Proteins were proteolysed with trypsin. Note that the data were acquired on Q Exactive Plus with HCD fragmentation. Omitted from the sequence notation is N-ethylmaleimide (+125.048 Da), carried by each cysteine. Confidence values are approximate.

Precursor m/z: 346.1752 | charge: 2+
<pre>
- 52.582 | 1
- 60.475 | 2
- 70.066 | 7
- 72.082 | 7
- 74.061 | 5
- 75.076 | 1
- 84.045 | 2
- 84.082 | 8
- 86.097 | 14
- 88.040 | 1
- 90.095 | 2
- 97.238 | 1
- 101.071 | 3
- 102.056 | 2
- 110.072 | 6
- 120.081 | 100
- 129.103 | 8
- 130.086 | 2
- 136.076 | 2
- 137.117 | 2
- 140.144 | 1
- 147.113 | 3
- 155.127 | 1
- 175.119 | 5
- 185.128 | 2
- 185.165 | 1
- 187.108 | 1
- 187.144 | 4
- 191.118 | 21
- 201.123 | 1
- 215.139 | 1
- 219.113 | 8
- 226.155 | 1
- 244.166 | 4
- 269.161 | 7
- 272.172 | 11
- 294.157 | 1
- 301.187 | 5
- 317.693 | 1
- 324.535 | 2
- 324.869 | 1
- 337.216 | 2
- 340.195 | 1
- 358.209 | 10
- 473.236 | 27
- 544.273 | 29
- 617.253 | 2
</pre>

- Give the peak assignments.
  147.11: y1 +K
244.17: y2 +P
301.19: y3 +G
358.21: y4 +G
473.24: y5 +D
544.27: y6 +A
219.11: b2 +FA
129.10: y1-H2O
130.09: y1-NH3
226.16: y2-H2O
191.12: a2
70.07: imm P
84.08: imm K-NH3
88.04: imm D
120.08: imm F

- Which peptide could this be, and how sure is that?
  FADGGPK
Posterior probability: 99%
Runners-up: n/a